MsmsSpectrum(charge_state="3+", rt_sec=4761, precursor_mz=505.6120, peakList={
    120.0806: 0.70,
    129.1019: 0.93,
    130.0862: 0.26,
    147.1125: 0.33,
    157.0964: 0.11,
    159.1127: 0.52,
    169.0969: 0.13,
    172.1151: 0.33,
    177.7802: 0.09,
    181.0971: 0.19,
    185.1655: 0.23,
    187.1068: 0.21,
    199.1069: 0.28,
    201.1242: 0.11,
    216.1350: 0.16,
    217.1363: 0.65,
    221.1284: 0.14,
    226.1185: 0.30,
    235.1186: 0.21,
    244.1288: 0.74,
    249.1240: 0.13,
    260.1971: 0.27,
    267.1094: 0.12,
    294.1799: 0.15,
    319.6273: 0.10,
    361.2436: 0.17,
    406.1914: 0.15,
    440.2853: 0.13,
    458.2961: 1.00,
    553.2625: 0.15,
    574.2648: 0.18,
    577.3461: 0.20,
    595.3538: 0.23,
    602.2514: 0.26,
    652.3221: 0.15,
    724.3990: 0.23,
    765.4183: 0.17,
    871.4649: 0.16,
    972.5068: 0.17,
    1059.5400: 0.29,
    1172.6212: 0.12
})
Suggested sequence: VSGVLSTFEHPTLK, 99%
Molecular formula: C69H111N17O21; Calculated mass: 1513.8140 Da; Precursor mass error: +0.1 ppm; Intensity explained: 77%; Protein match: Iron-sulfur cluster carrier protein (PMI0648, B4ESY7); Residues: 18-31; Neutral mass: 1513.814 Da
Identified fragments:
m/z 147.1125: y(1)
m/z 260.1971: y(2)
m/z 361.2436: y(3)
m/z 458.2961: y(4)
m/z 595.3538: y(5)
m/z 724.3990: y(6)
m/z 871.4649: y(7)
m/z 972.5068: y(8)
m/z 1059.5400: y(9)
m/z 1172.6212: y(10)
m/z 187.1068: b(2)
m/z 244.1288: b(3)
m/z 129.1019: y(1)-H2O
m/z 130.0862: y(1)-NH3
m/z 440.2853: y(4)-H2O
m/z 577.3461: y(5)-H2O
m/z 169.0969: b(2)-H2O
m/z 226.1185: b(3)-H2O
m/z 159.1127: a(2)
m/z 216.1350: a(3)
m/z 157.0964: internal-GV
m/z 181.0971: internal-PT-H2O
m/z 199.1069: internal-PT
m/z 201.1242: internal-LS
m/z 221.1284: internal-TF-CO
m/z 235.1186: internal-HP
m/z 249.1240: internal-TF
m/z 267.1094: internal-EH
m/z 120.0806: Imm-F

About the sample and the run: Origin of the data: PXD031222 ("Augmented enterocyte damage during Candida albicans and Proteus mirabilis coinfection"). Organisms in this study: Candida albicans and Proteus mirabilis HI4320. Conditions of this sample: strain: HI4320; medium: KBM cell culture medium; treatment: none (unconditioned medium); time: 5 h. The protease used was trypsin. Measured on Q Exactive HF.